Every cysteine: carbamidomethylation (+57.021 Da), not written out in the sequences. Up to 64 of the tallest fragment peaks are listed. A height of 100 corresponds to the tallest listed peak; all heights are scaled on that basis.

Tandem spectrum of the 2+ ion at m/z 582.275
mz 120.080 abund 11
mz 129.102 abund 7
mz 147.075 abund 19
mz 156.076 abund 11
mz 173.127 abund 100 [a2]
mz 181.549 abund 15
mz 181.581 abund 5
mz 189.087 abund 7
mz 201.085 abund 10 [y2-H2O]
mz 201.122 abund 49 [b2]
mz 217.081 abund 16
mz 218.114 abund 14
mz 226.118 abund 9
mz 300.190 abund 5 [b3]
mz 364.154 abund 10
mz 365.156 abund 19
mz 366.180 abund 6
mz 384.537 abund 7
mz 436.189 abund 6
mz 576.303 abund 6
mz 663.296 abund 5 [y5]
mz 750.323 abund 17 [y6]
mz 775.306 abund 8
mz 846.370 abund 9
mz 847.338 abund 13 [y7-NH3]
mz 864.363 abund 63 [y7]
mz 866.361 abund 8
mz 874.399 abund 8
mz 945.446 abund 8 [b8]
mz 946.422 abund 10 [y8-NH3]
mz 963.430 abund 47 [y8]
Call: SLVNSRCQEA
Posterior probability: 0.99
Modifications: only the fixed ones | Formula: C45H78N16O18S | Calculated mass: 1162.5401 Da | Intensity explained: 62%

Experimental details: The biological material was derived from Homo sapiens. The sample: material: tear fluid; extract: endogenous peptides (10 kDa filtrate). The peptides were analyzed without enzymatic digestion. MS instrument: Orbitrap Eclipse | fragmentation: HCD.